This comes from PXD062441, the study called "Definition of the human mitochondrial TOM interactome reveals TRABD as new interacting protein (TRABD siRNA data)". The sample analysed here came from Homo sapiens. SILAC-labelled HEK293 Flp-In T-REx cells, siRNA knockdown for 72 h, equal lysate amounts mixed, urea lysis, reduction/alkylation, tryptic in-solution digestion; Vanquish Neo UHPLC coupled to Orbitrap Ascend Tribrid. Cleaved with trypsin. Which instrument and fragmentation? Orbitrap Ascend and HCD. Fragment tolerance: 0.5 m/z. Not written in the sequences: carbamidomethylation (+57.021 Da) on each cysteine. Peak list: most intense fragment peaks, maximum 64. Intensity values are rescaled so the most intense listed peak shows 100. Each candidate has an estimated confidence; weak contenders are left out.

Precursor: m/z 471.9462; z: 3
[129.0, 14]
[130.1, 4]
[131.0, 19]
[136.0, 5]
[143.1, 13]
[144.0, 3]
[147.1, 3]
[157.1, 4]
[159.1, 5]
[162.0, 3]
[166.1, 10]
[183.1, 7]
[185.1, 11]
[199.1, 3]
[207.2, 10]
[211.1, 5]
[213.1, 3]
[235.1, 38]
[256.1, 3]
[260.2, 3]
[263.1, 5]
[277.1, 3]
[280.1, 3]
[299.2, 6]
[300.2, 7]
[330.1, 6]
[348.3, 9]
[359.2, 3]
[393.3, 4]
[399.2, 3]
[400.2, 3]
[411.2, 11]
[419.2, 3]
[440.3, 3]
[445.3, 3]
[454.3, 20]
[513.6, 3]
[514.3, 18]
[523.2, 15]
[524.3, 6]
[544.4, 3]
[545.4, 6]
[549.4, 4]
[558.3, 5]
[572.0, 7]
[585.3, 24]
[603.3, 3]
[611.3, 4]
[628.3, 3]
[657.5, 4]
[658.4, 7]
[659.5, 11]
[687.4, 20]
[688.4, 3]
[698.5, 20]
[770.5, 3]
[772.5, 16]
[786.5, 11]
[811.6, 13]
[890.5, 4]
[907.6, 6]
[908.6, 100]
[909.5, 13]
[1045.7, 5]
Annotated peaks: y1 +R(+10) at 185.1, y3++ +VI at 199.1, y4 +G at 454.3, y5 +M at 585.3, y6 +I at 698.5, y7 +L at 811.6, y8 +P at 908.6, y9 +H at 1045.7, y9++ at 523.2, y10++ +P at 572.0, y11++ +I at 628.3, b2 +SA at 159.1, b6 at 603.3, y8 isotope at 909.5
Suggested sequence: SAIPHPLIMGVIR(+10) (prob. 0.99)
Theoretical neutral mass: 1412.8201 Da
Precursor mass error: -2.4 ppm
Share of listed intensity explained: 41%
Bonds covered: 10 of 12
Protein match: COP9 signalosome complex subunit 2 (COPS2, P61201)
Location: 226-238
Observed mass: 1412.817 Da
Order taken from the database: S1-A2, V11-I12